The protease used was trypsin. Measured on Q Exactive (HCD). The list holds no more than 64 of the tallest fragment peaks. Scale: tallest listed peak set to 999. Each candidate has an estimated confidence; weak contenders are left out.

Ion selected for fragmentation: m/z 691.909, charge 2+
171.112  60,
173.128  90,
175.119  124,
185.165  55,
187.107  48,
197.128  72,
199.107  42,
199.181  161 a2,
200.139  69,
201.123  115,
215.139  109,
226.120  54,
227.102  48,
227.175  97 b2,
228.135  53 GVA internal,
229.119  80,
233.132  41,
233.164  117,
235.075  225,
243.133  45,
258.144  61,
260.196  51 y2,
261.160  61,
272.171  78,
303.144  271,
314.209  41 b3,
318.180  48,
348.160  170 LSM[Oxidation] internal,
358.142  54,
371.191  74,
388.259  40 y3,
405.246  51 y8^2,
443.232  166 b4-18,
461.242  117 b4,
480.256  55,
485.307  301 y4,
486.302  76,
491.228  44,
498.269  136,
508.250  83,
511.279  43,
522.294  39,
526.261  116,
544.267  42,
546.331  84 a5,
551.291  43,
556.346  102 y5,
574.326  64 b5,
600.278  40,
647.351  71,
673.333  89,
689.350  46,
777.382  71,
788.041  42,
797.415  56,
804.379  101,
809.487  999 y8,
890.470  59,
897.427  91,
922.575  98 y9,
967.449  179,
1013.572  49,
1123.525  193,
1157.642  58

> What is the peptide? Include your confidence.
LLSM[Oxidation]IPGVAPQLK (high, 99%)

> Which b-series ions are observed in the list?
b2, b3, b4 and b5.

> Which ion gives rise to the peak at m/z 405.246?
That's y8^2 at m/z 405.246, in other words the last 8 residues (PGVAPQLK), charge 2+.